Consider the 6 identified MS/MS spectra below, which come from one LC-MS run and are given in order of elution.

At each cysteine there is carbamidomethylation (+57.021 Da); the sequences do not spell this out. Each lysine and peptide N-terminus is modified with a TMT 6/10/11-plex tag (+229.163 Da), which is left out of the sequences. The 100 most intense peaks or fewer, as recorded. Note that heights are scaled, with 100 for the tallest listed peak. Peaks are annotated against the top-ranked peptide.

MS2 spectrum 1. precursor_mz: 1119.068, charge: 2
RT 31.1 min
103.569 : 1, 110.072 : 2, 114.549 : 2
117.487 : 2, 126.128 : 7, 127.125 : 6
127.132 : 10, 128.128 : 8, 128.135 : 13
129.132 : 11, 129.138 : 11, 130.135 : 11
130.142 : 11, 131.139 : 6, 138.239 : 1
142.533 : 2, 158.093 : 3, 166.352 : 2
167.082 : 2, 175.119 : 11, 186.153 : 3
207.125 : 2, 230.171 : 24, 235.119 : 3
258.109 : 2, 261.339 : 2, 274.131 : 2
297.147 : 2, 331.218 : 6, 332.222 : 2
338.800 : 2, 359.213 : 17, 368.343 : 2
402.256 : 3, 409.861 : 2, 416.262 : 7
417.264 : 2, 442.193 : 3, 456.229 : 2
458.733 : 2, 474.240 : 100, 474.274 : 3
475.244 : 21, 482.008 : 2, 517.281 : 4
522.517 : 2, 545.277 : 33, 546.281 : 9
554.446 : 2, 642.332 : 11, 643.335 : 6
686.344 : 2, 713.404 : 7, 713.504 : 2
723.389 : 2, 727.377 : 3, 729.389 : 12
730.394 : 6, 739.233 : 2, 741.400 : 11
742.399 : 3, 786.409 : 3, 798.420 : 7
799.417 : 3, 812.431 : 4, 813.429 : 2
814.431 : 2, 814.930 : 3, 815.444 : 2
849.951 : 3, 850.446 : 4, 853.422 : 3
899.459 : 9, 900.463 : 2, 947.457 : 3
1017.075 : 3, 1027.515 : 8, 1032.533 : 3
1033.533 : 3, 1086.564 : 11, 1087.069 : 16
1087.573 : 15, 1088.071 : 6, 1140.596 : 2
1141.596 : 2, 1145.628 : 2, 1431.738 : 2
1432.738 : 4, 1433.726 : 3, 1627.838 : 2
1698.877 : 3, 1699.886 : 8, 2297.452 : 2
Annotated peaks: y1 (175.12), y3 (416.26), y6 (729.39), b1 (359.21), b2 (474.24), b3 (545.28), b4 (642.33), b5 (741.40), b6 (798.42), b8 (1032.53), y1-NH3 (158.09), y7-CH4SO (812.43), y8-CH4SO (899.46), y9-CH4SO (1027.52), y10-CH4SO (1140.60), y13-CH4SO (1431.74), b2-H2O (456.23), b5-H2O (723.39), b14-CH4SO (1627.84), a1 (331.22), a3 (517.28), a5 (713.40), precursor-CH4SO^2 (1086.56), PH-CO internal (207.13), PH internal (235.12), EQ internal (258.11), PSEQ internal (442.19), immonium H (110.07), tag ion (230.17), reporter (126.13), reporter (127.13), reporter (127.13), reporter (128.13), reporter (128.14), reporter (129.13), reporter (129.14), reporter (130.14), reporter (130.14), reporter (131.14), a1 13C (332.22), y3 13C (417.26), b2 13C (475.24), b3 13C (546.28), b4 13C (643.34), y6 13C (730.39), b5 13C (742.40), b6 13C (799.42), y7-CH4SO 13C (813.43), y7-CH4SO 13C2 (814.43), y8-CH4SO 13C (900.46), b8 13C (1033.53), precursor-CH4SO^2 13C (1087.07), precursor-CH4SO^2 13C2 (1087.57), precursor-CH4SO^2 13C3 (1088.07), y10-CH4SO 13C (1141.60), y13-CH4SO 13C (1432.74)
What it could be:
  EDAPVGPHLQSM(+15.99)PSEQIR isolated at M+1 | confident, 98%
Modified residues: oxidation on M12

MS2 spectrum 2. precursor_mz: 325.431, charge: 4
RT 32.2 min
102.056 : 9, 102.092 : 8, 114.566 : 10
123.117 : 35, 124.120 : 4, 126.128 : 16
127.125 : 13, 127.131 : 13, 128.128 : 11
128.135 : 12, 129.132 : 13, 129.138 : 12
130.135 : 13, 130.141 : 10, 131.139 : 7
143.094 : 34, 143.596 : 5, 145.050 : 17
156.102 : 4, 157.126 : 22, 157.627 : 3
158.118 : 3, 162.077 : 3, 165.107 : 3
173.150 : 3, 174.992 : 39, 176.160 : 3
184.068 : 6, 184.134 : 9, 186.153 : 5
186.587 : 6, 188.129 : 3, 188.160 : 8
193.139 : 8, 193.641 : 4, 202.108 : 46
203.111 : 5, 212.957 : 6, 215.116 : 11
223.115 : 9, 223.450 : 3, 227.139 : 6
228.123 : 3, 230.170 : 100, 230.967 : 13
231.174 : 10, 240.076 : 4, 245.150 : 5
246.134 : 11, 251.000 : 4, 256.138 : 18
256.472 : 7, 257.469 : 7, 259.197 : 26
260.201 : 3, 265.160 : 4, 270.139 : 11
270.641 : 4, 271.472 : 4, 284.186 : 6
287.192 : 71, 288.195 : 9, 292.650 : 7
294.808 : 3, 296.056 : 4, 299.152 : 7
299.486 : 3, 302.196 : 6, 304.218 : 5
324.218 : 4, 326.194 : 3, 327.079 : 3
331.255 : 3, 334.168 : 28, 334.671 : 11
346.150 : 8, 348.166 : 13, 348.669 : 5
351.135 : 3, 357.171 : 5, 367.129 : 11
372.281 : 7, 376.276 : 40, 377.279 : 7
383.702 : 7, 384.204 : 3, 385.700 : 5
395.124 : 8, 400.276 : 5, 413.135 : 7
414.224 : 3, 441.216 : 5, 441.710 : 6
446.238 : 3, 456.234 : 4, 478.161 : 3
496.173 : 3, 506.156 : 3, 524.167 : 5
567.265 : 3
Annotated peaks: y1 (376.28), y4^2 (385.70), b1 (287.19), b2 (400.28), y5-H2O^2 (441.22), y5-NH3^2 (441.71), a1 (259.20), a2 (372.28), immonium E (102.06), tag ion (230.17), reporter (126.13), reporter (127.13), reporter (127.13), reporter (128.13), reporter (128.14), reporter (129.13), reporter (129.14), reporter (130.14), reporter (130.14), reporter (131.14), tag ion 13C (231.17), a1 13C (260.20), b1 13C (288.20), y1 13C (377.28)
What it could be:
  GLEQVEK with a calcium ion in place of two protons (+37.947 Da); the site is not settled | fairly confident, 90%

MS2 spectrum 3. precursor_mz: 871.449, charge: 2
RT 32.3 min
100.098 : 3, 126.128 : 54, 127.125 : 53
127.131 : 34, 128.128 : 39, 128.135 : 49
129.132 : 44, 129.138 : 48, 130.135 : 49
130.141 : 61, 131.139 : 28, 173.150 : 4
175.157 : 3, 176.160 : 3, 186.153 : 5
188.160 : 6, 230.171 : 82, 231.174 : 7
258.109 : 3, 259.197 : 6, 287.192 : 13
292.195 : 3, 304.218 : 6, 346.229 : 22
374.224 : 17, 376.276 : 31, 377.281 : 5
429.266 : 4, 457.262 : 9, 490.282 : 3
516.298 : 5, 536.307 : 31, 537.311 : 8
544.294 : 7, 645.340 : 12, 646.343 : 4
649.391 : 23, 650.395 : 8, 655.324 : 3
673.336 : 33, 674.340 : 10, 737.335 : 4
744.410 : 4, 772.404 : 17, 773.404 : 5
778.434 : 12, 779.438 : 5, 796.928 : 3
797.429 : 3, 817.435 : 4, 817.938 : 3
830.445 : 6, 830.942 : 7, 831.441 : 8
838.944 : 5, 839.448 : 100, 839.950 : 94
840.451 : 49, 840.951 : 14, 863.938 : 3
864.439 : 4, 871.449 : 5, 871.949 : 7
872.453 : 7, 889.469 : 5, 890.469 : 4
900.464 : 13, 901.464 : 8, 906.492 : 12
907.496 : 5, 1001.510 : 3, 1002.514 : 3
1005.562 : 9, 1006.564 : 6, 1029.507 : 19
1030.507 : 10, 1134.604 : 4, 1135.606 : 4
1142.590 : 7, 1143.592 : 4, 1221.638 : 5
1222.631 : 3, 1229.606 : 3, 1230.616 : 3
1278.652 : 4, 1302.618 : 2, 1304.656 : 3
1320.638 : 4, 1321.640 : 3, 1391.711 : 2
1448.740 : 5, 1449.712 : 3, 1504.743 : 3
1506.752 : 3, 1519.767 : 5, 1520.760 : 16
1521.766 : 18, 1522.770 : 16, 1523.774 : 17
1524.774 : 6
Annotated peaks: y1 (376.28), y2 (536.31), y3 (649.39), y4 (778.43), y5 (906.49), y6 (1005.56), y7 (1134.60), y8 (1221.64), b1 (287.19), b2 (374.22), b5 (737.34), y5-NH3 (889.47), y10-CH4SO (1391.71), b3-CH4SO (457.26), b4-CH4SO (544.29), b5-CH4SO (673.34), b6-CH4SO (772.40), b7-CH4SO (900.46), b8-CH4SO (1029.51), b9-CH4SO (1142.59), b10-CH4SO (1302.62), a1 (259.20), a2 (346.23), precursor-CH4SO^2 (839.45), precursor^2 (871.45), tag ion (230.17), reporter (126.13), reporter (127.13), reporter (127.13), reporter (128.13), reporter (128.14), reporter (129.13), reporter (129.14), reporter (130.14), reporter (130.14), reporter (131.14), tag ion 13C (231.17), y1 13C (377.28), y2 13C (537.31), y3 13C (650.40), b5-CH4SO 13C (674.34), b6-CH4SO 13C (773.40), y4 13C (779.44), precursor-CH4SO^2 13C (839.95), precursor-CH4SO^2 13C2 (840.45), precursor-CH4SO^2 13C3 (840.95), precursor^2 13C (871.95), precursor^2 13C2 (872.45), y5-NH3 13C (890.47), b7-CH4SO 13C (901.46), y5 13C (907.50), y6 13C (1006.56), b8-CH4SO 13C (1030.51), y7 13C (1135.61), b9-CH4SO 13C (1143.59), y8 13C (1222.63)
What it could be:
  GSM(+15.99)SEVQELCK | confident, 99%
Modified residues: oxidation on M3

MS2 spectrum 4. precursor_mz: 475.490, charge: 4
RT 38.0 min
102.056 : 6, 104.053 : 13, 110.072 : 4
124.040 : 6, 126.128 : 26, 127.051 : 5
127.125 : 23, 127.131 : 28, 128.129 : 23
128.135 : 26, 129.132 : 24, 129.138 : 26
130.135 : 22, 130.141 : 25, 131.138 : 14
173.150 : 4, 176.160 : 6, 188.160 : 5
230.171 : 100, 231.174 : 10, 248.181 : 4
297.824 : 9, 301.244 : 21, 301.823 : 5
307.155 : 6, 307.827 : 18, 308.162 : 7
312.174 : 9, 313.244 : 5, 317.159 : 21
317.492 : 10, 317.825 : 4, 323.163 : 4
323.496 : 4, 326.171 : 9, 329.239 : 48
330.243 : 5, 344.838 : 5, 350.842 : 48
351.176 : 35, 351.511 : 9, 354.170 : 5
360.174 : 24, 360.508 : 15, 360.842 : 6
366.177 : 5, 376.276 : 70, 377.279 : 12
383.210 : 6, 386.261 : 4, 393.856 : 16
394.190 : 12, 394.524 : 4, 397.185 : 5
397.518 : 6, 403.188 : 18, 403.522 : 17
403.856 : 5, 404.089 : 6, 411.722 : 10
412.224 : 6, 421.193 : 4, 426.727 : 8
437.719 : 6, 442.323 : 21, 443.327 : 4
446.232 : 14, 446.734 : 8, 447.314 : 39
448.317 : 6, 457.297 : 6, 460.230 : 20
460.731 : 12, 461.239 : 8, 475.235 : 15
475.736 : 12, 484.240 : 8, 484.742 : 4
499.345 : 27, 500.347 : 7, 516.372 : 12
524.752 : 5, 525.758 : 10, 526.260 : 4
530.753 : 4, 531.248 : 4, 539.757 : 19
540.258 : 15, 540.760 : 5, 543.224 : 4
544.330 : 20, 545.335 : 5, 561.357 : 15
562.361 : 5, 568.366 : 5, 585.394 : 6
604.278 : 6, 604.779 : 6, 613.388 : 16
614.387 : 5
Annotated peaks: y1 (376.28), y2 (447.31), y3 (561.36), b1 (329.24), b2 (442.32), b3 (499.35), b4 (613.39), y3-NH3 (544.33), y5-H2O^2 (421.19), y7-NH3^2 (543.22), a1 (301.24), a4 (585.39), immonium E (102.06), immonium M (104.05), tag ion (230.17), reporter (126.13), reporter (127.13), reporter (127.13), reporter (128.13), reporter (128.14), reporter (129.13), reporter (129.14), reporter (130.14), reporter (130.14), reporter (131.14), tag ion 13C (231.17), b1 13C (330.24), y1 13C (377.28), b2 13C (443.33), y2 13C (448.32), b3 13C (500.35), y3-NH3 13C (545.34), y3 13C (562.36), b4 13C (614.39)
What it could be:
  VLGNPSNEEMNAK plus a calcium ion in place of two protons (+37.947 Da), site not determined | fairly confident, 90%

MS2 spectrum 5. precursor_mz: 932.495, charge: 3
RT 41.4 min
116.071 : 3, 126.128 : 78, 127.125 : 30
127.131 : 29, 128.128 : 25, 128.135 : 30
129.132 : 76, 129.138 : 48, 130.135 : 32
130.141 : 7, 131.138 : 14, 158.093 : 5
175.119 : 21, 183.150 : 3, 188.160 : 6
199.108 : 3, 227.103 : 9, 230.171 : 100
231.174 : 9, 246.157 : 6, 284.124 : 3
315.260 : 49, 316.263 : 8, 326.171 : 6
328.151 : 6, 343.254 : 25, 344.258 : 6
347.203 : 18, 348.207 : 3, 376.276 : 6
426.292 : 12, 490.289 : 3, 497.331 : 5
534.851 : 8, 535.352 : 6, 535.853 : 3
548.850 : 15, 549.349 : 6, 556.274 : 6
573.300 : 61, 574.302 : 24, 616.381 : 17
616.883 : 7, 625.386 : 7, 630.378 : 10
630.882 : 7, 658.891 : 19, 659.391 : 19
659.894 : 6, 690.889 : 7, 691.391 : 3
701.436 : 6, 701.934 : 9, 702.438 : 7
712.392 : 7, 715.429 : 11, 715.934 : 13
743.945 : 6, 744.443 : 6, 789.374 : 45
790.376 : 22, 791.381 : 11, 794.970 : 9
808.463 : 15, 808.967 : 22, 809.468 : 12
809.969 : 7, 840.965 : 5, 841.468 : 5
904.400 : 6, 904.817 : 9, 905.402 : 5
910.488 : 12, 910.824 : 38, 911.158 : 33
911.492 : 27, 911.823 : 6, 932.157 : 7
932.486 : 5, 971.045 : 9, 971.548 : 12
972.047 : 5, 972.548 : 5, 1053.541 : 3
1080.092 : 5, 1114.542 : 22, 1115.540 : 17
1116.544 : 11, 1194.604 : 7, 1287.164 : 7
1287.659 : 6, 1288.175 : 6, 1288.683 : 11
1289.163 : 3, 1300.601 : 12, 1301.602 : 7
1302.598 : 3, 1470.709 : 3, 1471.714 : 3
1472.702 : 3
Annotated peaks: y1 (175.12), y2 (246.16), y3 (347.20), y5 (573.30), y7 (789.37), y8 (904.40), y10 (1114.54), y12 (1300.60), y14 (1470.71), b1 (343.25), b2 (490.29), b8^2 (690.89), y1-NH3 (158.09), y5-NH3 (556.27), b2-CH4SO (426.29), b3-CH4SO (497.33), b4-CH4SO (625.39), a1 (315.26), precursor-CH4SO^3 (910.49), GEP internal (284.12), PLD internal (326.17), PET internal (328.15), tag ion (230.17), reporter (126.13), reporter (127.13), reporter (127.13), reporter (128.13), reporter (128.14), reporter (129.13), reporter (129.14), reporter (130.14), reporter (130.14), reporter (131.14), tag ion 13C (231.17), a1 13C (316.26), b1 13C (344.26), y3 13C (348.21), y5 13C (574.30), b8^2 13C (691.39), y7 13C (790.38), y7 13C2 (791.38), y8 13C (905.40), precursor-CH4SO^3 13C (910.82), precursor-CH4SO^3 13C2 (911.16), precursor-CH4SO^3 13C3 (911.49), y10 13C (1115.54), y10 13C2 (1116.54), y12 13C (1301.60), y12 13C2 (1302.60), y14 13C (1471.71)
What it could be:
  IM(+15.99)AQNKYGIGEPLDSEPETAR isolated at M+2 | confident, 99%
Modified residues: oxidation on M2

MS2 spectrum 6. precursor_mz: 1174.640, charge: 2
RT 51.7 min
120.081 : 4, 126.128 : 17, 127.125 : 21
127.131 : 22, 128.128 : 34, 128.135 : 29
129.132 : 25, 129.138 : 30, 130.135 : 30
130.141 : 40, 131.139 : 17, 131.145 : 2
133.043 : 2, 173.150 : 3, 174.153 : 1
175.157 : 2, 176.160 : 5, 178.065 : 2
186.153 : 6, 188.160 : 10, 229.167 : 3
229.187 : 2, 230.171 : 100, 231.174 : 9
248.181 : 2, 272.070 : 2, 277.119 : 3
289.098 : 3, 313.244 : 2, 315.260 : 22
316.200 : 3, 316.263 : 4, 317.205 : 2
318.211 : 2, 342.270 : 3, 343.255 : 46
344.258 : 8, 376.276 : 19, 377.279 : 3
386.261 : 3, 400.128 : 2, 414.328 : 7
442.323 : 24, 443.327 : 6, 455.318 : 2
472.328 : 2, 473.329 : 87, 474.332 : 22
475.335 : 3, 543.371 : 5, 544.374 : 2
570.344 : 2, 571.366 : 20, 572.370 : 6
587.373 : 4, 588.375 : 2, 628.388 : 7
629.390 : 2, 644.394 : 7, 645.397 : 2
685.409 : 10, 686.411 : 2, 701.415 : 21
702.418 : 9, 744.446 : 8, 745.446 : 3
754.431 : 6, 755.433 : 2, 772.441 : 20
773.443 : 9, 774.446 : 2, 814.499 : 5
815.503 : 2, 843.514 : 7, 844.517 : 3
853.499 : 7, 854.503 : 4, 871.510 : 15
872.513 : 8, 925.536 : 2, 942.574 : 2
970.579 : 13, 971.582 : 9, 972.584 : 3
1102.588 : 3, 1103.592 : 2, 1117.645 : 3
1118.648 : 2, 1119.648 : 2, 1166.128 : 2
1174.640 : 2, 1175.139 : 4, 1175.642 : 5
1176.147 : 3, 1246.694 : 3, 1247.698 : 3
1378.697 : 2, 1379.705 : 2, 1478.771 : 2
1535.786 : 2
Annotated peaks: y1 (376.28), y2 (473.33), y3 (587.37), y4 (644.39), y5 (701.42), y6 (814.50), y8 (1102.59), y10 (1378.70), b1 (343.26), b2 (442.32), b3 (571.37), b4 (628.39), b5 (685.41), b6 (772.44), b7 (871.51), b8 (970.58), b9 (1117.65), b10 (1246.69), y2-H2O (455.32), y3-NH3 (570.34), y7-NH3 (925.54), b6-H2O (754.43), b7-H2O (853.50), a1 (315.26), a2 (414.33), a3 (543.37), a6 (744.45), a7 (843.51), precursor-NH3^2 (1166.13), precursor^2 (1174.64), FE internal (277.12), CQ internal (289.10), immonium F (120.08), immonium C(cam) (133.04), tag ion (230.17), reporter (126.13), reporter (127.13), reporter (127.13), reporter (128.13), reporter (128.14), reporter (129.13), reporter (129.14), reporter (130.14), reporter (130.14), reporter (131.14), reporter (131.15), tag ion 13C (231.17), a1 13C (316.26), b1 13C (344.26), y1 13C (377.28), b2 13C (443.33), y2 13C (474.33), y2 13C2 (475.34), a3 13C (544.37), b3 13C (572.37), y3 13C (588.38), b4 13C (629.39), y4 13C (645.40), b5 13C (686.41), y5 13C (702.42), a6 13C (745.45), b6-H2O 13C (755.43), b6 13C (773.44), b6 13C2 (774.45), y6 13C (815.50), a7 13C (844.52), b7-H2O 13C (854.50), b7 13C (872.51), b8 13C (971.58), b8 13C2 (972.58), y8 13C (1103.59), b9 13C (1118.65), b9 13C2 (1119.65), precursor^2 13C (1175.14), precursor^2 13C2 (1175.64), precursor^2 13C3 (1176.15), b10 13C (1247.70), y10 13C (1379.71)
What it could be:
  LVEGGSVVFECQIGGNPK | confident, 99%
Modified residues: only the fixed ones

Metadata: The sample material stems from Mus musculus. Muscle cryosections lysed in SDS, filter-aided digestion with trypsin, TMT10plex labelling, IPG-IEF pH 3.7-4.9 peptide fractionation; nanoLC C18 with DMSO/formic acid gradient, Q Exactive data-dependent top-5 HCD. The peptides come from proteins digested with trypsin. Fragmentation was carried out by HCD, with Q Exactive as the instrument.